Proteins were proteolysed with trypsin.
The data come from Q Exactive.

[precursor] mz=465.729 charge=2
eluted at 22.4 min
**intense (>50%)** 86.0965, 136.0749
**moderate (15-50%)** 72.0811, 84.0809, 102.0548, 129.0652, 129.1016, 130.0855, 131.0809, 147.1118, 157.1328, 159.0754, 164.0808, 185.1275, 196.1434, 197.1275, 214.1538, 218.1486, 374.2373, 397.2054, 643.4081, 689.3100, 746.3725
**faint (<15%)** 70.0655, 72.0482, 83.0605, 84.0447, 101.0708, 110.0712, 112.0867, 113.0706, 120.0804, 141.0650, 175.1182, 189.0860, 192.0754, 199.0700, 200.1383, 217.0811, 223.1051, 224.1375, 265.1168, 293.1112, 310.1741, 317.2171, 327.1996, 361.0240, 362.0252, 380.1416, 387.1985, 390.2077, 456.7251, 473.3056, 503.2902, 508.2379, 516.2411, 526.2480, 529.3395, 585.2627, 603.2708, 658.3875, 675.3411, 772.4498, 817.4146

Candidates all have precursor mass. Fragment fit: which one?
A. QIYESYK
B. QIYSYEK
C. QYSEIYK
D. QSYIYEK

QIYESYK, choice A.

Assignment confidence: 99%
Peak annotations: {"E-H2O immonium": 84.0447, "K-NH3 immonium": 84.0809, "L/I immonium": 86.0965, "a1": 101.0708, "E immonium": 102.0548, "y1-H2O": 129.1016, "y1-NH3": 130.0855, "Y immonium": 136.0749, "y1": 147.1118, "a2": 214.1538, "b2-H2O": 224.1375, "y2": 310.1741, "int(YES)": 380.1416, "b3-H2O": 387.1985, "y3": 397.2054, "precursor-H2O 2+": 456.7251, "y4-H2O": 508.2379, "b4-H2O": 516.2411, "y4": 526.2480, "b5-H2O": 603.2708, "y5": 689.3100}
Likely interfering peptide: ASEGLVGVAK, charge 2, m/z 465.76; its peaks: b2 159.0754, y2 218.1486, y3 317.2171, y4 374.2373, y5 473.3056, y7 643.4081, y8 772.4498